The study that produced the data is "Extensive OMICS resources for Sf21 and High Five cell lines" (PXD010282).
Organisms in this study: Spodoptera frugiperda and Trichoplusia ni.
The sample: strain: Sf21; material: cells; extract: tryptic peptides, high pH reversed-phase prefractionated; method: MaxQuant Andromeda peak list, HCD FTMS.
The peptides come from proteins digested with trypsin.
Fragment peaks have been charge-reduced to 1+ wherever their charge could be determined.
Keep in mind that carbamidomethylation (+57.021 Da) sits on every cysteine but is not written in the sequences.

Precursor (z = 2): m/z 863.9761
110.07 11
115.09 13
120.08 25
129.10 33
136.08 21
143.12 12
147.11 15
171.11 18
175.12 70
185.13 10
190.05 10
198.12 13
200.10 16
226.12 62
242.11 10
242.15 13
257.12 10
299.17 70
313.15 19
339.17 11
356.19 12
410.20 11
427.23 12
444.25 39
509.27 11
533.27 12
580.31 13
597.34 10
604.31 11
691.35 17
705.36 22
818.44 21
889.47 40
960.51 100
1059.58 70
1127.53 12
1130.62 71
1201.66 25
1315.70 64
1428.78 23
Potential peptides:
  VAQLNAAVAALTAATADR: near certain, 99%
Elemental formula: C73H127N23O25; Error: +0.2 ppm; Share of listed intensity explained: 70%; Bond coverage: 13 of 17; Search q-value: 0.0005; Observed mass: 1725.938 Da; Order not fixed by the main ion series: V1-A2, A14-D17
Interpreted peaks:
- a2, 143.12
- b2, 171.11
- y1, 175.12
- AL internal, 185.13
- AQ internal, 200.10
- QL internal, 242.15
- NAA internal, 257.12
- b3, 299.17
- QLN internal, 356.19
- AQLN internal, 427.23
- b5-NH3, 509.27
- y5, 533.27
- b6-NH3, 580.31
- b6, 597.34
- y6, 604.31
- y7, 705.36
- y8, 818.44
- y9, 889.47
- y10, 960.51
- y11, 1059.58
- y12, 1130.62
- y13, 1201.66
- y14, 1315.70
- y15, 1428.78